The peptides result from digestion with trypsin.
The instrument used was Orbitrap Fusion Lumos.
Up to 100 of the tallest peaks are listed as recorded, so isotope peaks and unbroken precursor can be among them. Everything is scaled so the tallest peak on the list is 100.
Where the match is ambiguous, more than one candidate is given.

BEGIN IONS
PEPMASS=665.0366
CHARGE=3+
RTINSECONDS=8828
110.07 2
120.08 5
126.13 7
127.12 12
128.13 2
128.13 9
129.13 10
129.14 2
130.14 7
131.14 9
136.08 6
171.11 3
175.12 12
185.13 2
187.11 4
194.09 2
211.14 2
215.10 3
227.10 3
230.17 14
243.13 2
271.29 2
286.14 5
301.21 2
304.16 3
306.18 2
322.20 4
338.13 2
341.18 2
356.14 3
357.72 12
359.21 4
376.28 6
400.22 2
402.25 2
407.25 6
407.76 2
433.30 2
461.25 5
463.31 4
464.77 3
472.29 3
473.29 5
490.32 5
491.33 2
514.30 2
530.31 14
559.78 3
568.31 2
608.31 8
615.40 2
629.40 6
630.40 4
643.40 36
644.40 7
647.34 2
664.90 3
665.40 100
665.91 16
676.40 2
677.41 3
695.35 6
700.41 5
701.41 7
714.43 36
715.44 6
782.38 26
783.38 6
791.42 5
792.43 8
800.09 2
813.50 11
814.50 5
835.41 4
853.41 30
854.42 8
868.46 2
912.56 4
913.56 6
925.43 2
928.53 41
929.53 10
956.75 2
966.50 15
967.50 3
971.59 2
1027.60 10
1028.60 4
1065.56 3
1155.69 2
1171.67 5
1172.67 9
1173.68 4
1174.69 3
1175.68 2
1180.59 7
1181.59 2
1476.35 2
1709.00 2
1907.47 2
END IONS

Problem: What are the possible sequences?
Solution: (+229.16)-ATAGLAVDVIASSFGQTR, firm, 99%

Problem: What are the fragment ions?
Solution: {"928.53": "b8", "714.43": "b6", "643.40": "b5", "853.41": "y8", "782.38": "y7", "966.50": "y9", "530.31": "b4", "230.17": "intact tag", "175.12": "y1", "127.12": "reporter ion", "813.50": "b7", "1027.60": "b9", "929.53": "b8 13C", "129.13": "reporter ion", "131.14": "reporter ion", "128.13": "reporter ion", "608.31": "y5", "854.42": "y8 13C", "1180.59": "y11", "126.13": "reporter ion", "130.14": "reporter ion", "644.40": "b5 13C", "783.38": "y7 13C", "695.35": "y6", "715.44": "b6 13C", "461.25": "y4", "120.08": "immonium F", "814.50": "b7 13C", "286.14": "internal AVD", "473.29": "b3", "1028.60": "b9 13C", "187.11": "internal VD-CO", "835.41": "y8-H2O", "967.50": "y9 13C", "1065.56": "y10", "215.10": "internal VD", "171.11": "internal GL", "1181.59": "y11 13C", "402.25": "b2", "615.40": "a5", "301.21": "b1", "185.13": "internal LA", "129.14": "reporter ion", "128.13": "reporter ion"}